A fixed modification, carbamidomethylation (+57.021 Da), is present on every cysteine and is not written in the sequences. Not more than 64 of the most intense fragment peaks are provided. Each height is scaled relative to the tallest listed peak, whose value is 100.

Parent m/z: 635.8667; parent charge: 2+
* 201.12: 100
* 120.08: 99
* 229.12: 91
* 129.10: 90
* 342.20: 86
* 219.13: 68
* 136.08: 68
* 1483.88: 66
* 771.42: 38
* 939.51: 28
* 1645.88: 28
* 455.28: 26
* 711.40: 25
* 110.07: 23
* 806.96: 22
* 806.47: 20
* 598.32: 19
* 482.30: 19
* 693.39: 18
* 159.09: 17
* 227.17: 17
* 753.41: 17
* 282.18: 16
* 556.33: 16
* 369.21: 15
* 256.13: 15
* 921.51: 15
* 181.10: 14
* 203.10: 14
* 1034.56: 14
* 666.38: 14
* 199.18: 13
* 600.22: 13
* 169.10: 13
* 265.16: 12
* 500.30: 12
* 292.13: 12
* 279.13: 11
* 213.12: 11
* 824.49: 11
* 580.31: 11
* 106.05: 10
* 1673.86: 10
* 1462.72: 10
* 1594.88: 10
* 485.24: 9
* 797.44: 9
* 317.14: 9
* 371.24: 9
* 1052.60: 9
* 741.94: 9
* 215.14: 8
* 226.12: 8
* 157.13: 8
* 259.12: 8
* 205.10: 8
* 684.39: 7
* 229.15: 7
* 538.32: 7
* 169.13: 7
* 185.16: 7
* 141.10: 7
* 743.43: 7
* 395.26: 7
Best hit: DILLTQSPAILS
Match confidence: very strong
PTMs: none
Chemical formula: C57H99N13O19
Mass error: +0.7 ppm
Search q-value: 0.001
Measured neutral mass: 1269.719 Da
Matched peaks:
* 201.12: 100 a2
* 120.08: 99 unknown
* 229.12: 91 b2
* 129.10: 90 unknown
* 342.20: 86 b3
* 219.13: 68 y2
* 136.08: 68 unknown
* 1483.88: 66 unknown
* 771.42: 38 b7
* 939.51: 28 b9
* 1645.88: 28 unknown
* 455.28: 26 b4
* 711.40: 25 unknown
* 110.07: 23 unknown
* 806.96: 22 unknown
* 806.47: 20 unknown
* 598.32: 19 unknown
* 482.30: 19 y5-H2O
* 693.39: 18 unknown
* 159.09: 17 unknown
* 227.17: 17 unknown
* 753.41: 17 b7-H2O
* 282.18: 16 PAI internal
* 556.33: 16 b5
* 369.21: 15 SPAI internal
* 256.13: 15 SPA internal
* 921.51: 15 b9-H2O
* 181.10: 14 unknown
* 203.10: 14 unknown
* 1034.56: 14 unknown
* 666.38: 14 b6-H2O
* 199.18: 13 unknown
* 600.22: 13 unknown
* 169.10: 13 unknown
* 265.16: 12 unknown
* 500.30: 12 y5
* 292.13: 12 unknown
* 279.13: 11 unknown
* 213.12: 11 unknown
* 824.49: 11 unknown
* 580.31: 11 unknown
* 106.05: 10 y1
* 1673.86: 10 unknown
* 1462.72: 10 unknown
* 1594.88: 10 unknown
* 485.24: 9 unknown
* 797.44: 9 unknown
* 317.14: 9 TQS internal
* 371.24: 9 unknown
* 1052.60: 9 b10
* 741.94: 9 unknown
* 215.14: 8 unknown
* 226.12: 8 unknown
* 157.13: 8 unknown
* 259.12: 8 unknown
* 205.10: 8 unknown
* 684.39: 7 b6
* 229.15: 7 unknown
* 538.32: 7 b5-H2O
* 169.13: 7 unknown
* 185.16: 7 unknown
* 141.10: 7 unknown
* 743.43: 7 a7
* 395.26: 7 PAIL internal

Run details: The sample under study is from Mus musculus. The sample: extract: 80% acetonitrile supernatant, HLB solid phase extraction, reduced and alkylated peptides. The workflow contained no protease digestion step. Instrument | Q Exactive.